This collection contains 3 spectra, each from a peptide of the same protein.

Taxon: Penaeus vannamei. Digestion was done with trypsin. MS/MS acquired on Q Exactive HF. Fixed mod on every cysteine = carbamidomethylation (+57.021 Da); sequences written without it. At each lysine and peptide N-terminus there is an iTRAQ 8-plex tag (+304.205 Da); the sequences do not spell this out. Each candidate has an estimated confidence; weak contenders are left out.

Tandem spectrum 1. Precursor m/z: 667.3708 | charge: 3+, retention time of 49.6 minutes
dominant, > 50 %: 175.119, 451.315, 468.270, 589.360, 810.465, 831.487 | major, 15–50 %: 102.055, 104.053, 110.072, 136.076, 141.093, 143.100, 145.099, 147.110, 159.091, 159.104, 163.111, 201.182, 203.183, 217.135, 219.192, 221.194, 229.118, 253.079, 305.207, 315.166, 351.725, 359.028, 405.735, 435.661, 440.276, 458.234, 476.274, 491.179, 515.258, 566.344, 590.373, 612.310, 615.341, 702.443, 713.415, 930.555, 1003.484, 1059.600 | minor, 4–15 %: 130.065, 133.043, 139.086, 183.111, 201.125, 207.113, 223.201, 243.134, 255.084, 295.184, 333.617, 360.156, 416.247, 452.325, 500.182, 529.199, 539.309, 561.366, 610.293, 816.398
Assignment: GNIIEVEMPFDK
Confidence: 99%
Annotated peaks: immonium E 102.055, immonium M 104.053, internal-VEM 360.156, y_4^2 405.735, y_1 451.315, b_2 476.274, a_3 561.366, y_2 566.344, b_3 589.360, b_4 702.443, y_3 713.415, y_4 810.465, b_5 831.487, b_6 930.555, b_7 1059.600

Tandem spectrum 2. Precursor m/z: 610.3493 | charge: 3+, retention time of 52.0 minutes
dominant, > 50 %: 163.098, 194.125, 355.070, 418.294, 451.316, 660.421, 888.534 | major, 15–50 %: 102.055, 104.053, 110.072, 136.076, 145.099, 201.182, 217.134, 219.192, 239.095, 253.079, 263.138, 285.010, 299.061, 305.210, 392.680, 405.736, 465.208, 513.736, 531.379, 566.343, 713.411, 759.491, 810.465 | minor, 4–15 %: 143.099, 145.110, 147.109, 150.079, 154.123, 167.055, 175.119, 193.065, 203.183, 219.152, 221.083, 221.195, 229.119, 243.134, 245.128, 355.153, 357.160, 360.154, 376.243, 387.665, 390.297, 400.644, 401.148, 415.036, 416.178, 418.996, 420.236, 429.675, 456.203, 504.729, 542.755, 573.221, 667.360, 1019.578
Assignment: IIEVEMPFDK
Confidence: 99%
Annotated peaks: immonium E 102.055, immonium M 104.053, cleaved tag 305.210, internal-PFD 360.154, a_1 390.297, y_4^2 405.736, b_1 418.294, y_1 451.316, b_2 531.379, y_2 566.343, b_3 660.421, y_3 713.411, b_4 759.491, y_4 810.465, b_5 888.534, b_6 1019.578

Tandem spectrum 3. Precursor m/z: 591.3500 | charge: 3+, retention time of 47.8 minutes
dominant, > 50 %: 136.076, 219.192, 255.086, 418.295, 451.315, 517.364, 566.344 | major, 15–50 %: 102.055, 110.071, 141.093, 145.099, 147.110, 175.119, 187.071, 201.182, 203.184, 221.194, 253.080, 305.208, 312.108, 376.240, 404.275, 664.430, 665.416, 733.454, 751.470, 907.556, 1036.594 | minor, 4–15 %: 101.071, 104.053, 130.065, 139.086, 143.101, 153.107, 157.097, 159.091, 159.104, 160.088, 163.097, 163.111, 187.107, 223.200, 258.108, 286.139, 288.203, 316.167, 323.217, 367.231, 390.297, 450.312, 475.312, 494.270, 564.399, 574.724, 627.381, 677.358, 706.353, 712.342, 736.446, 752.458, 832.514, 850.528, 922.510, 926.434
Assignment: IVFSVGEAVDK
Confidence: 99%
Annotated peaks: immonium E 102.055, internal-GEA 258.108, internal-VGE 286.139, a_1 390.297, b_1 418.295, y_1 451.315, b_2 517.364, y_2 566.344, b_3 664.430, y_3 665.416, b_4-H2O 733.454, y_4 736.446, b_4 751.470, b_5-H2O 832.514, b_5 850.528, b_6 907.556, y_6 922.510, b_7 1036.594

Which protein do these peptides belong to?
RNA recognition motif (RRM) (C7M84_016437, A0A3R7LX65).

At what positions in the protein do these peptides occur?
IVFSVGEAVDK (103-113), GNIIEVEMPFDK (161-172), IIEVEMPFDK (163-172).

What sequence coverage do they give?
23 of 343 residues covered (7%).